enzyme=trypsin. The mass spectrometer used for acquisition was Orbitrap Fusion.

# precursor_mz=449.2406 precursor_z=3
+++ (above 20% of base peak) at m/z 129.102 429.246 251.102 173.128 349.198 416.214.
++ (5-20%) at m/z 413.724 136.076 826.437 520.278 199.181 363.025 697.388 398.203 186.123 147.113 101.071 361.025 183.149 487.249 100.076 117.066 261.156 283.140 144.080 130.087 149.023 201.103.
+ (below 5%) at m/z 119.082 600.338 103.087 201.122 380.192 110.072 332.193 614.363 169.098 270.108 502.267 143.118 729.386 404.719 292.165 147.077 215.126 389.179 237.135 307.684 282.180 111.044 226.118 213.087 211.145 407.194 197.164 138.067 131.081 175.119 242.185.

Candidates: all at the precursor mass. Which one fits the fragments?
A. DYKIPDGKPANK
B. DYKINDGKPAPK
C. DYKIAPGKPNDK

Answer: A
Series b and y, matched ions: 13 for A, 5 for B and 5 for C.

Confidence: 0.99
Ion assignments: {"y1-H2O": 129.102, "y1-NH3": 130.087, "y2^2": 131.081, "imm. Y": 136.076, "y1": 147.113, "y4^2": 215.126, "a2": 251.102, "y2": 261.156, "int. PDG": 270.108, "int. PAN": 283.140, "y6^2": 307.684, "y3": 332.193, "b3-H2O": 389.179, "int. PDGK": 398.203, "y8-H2O^2": 404.719, "b3": 407.194, "y8^2": 413.724, "y4": 429.246, "b4-H2O": 502.267, "b4": 520.278, "y6": 614.363, "y7": 729.386, "y8": 826.437}